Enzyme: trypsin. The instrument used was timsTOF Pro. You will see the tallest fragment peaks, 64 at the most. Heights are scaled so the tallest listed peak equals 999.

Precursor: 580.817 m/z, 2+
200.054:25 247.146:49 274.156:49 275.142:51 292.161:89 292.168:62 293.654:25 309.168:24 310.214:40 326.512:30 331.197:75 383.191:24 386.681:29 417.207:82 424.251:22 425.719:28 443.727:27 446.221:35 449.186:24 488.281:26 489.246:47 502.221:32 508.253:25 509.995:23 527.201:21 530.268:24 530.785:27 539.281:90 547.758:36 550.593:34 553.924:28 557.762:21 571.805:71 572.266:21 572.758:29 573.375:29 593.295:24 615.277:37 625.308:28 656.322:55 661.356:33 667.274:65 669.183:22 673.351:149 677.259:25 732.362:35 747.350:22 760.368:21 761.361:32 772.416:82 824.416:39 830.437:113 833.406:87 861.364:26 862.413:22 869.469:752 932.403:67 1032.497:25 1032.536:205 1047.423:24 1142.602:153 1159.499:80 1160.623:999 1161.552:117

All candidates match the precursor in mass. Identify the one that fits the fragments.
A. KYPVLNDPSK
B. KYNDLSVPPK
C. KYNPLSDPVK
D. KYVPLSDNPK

The answer is A.

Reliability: very high
What each peak is: 331.197 (y3); 446.221 (y4); 673.351 (y6); 772.416 (y7); 869.469 (y8); 1032.536 (y9); 292.168 (b2); 488.281 (b4); 830.437 (b7); 656.322 (y6-NH3); 508.253 (y9-NH3++); 274.156 (b2-H2O); 275.142 (b2-NH3); 571.805 (precursor-H2O++); 1160.623 (precursor); 310.214 (internal-PVL); 424.251 (internal-PVLN); 539.281 (internal-PVLND)